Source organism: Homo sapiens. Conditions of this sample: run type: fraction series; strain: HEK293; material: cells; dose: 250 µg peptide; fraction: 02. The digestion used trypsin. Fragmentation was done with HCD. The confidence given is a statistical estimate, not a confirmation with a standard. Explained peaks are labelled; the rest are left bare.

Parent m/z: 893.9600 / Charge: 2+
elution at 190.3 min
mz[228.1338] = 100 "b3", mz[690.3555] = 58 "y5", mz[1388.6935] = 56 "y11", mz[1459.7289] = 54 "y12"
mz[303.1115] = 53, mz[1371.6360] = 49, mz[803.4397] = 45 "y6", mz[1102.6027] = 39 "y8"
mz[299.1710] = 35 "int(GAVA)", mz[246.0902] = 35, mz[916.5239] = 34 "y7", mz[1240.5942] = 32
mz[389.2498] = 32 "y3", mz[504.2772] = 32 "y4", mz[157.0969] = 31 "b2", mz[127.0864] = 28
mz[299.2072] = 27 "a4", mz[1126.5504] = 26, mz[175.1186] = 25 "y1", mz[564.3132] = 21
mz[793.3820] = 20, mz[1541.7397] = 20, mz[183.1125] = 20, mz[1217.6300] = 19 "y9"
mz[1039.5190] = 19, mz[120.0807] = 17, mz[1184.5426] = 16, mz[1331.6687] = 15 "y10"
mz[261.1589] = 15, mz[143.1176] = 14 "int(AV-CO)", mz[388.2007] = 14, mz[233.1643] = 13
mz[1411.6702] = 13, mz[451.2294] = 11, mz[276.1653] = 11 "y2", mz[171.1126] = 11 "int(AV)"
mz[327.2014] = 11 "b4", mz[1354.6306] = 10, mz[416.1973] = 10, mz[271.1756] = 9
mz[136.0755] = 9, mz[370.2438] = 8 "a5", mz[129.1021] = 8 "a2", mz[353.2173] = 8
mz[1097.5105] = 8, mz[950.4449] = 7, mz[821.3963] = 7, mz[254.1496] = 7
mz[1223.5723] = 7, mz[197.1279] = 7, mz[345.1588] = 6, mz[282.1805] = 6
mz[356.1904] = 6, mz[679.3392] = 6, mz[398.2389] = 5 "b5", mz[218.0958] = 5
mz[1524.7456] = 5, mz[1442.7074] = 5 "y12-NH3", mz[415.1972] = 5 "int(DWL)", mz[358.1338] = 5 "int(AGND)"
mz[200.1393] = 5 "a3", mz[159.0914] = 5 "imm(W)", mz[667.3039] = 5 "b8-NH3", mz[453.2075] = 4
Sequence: VGAVAGNDWLIWDITR selected as M+1
Confidence in the match: probable, 90%
Other contenders: -
PTMs: none
Calculated mass: 1784.9210 Da
Matched intensity: 56%
From protein: Nucleoporin Nup37 (NUP37, Q8NFH4)
Position in protein: 224-239
Measured neutral mass: 1785.905 Da (M+1 peak)